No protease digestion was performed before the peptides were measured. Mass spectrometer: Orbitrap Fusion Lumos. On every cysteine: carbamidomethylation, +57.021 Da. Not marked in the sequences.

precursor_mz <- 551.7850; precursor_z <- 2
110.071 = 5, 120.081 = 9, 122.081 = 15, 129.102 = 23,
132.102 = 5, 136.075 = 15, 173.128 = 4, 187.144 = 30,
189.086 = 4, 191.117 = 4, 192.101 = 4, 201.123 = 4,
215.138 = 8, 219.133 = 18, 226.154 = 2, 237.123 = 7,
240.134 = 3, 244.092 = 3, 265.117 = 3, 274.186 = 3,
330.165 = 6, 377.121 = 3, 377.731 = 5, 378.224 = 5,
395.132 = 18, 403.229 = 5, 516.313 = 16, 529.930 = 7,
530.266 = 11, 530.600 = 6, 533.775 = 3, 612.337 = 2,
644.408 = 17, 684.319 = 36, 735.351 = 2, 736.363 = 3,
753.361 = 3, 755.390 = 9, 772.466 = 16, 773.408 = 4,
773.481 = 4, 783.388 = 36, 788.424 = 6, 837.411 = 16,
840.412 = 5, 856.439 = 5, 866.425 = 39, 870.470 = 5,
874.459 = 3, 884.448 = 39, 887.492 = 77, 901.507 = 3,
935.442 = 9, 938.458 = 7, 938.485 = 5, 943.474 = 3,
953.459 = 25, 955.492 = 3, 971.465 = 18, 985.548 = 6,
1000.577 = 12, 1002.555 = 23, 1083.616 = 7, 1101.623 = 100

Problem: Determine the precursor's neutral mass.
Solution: It is 1101.555 Da, since (m/z − 1.00728) × 2 gives that value.

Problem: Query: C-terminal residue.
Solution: Leucine or isoleucine, symbol L/I.

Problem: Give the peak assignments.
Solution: 110.071 (Imm-H), 120.081 (Imm-F), 132.102 (y1), 191.117 (a2), 201.123 (y2-H2O), 219.133 (y2), 684.319 (b6), 755.390 (a7), 783.388 (b7), 866.425 (b8-H2O), 938.458 (y9-NH3), 943.474 (a9), 953.459 (b9-H2O), 955.492 (y9), 971.465 (b9)

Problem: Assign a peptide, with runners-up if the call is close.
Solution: FAHRGDVTSL
Estimated confidence: firm
Lower-ranked matches: nothing close